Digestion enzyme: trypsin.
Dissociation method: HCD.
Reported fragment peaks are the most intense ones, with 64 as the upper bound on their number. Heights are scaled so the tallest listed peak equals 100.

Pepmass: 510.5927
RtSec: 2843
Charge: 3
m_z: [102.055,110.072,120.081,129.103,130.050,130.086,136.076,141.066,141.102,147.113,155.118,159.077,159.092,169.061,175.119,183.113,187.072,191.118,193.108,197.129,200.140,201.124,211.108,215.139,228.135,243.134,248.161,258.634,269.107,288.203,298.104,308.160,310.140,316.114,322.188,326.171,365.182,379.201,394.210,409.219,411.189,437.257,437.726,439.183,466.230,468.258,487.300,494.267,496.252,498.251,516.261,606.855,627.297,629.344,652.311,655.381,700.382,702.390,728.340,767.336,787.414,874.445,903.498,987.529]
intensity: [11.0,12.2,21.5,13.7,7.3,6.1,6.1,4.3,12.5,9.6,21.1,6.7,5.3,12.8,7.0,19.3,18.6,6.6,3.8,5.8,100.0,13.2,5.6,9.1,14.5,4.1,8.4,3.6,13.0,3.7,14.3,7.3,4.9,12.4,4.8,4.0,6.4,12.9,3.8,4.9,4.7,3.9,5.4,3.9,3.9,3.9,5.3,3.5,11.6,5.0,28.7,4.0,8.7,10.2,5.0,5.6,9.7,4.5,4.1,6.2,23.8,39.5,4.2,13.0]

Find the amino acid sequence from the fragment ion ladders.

Precursor (3+) at m/z 510.5927: neutral mass 1528.756 Da.

y ladder, read from the C-terminal end, beginning with water plus a proton (19.018):
y1 147.113: +128.095 = K
y2 248.161: +101.048 = T
y3 379.201: +131.040 = M
y4 516.261: +137.060 = H
y5 629.344: +113.083 = L/I
y6 700.382: +71.038 = A
y7 787.414: +87.032 = S
y8 874.445: +87.031 = S
y9 987.529: +113.084 = L/I
Subtracting the last y ion from MH+: 542.23 = an unassigned stretch

Putting the steps together: {542.23}LSSALHMTK. This is not a full sequence. L is written for L/I.

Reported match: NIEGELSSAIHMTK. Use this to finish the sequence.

542.23 Da is NIEGE, whose residues add up to 542.234.
Total: 1528.756 Da calculated, 1528.756 Da from the precursor.

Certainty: secure, 99%
Assignments:
ion	m/z
imm E	102.055
imm H	110.072
y1-H2O	129.103
y1-NH3	130.086
internal SA-H2O	141.066
y1	147.113
internal SA	159.077
internal EG-H2O	169.061
internal LS-H2O	183.113
internal EG	187.072
a2	200.140
internal LS	201.124
b2-NH3	211.108
internal IE-CO	215.139
b2	228.135
internal IE	243.134
y2	248.161
y4(2+)	258.634
internal HM	269.107
internal EGE-H2O	298.104
internal EGE	316.114
internal AIH	322.188
y3	379.201
y7(2+)	394.210
internal SAIH	409.219
y8(2+)	437.726
y9(2+)	494.267
y4-H2O	498.251
y4	516.261
y5	629.344
y6	700.382
y7	787.414
y8	874.445
y9	987.529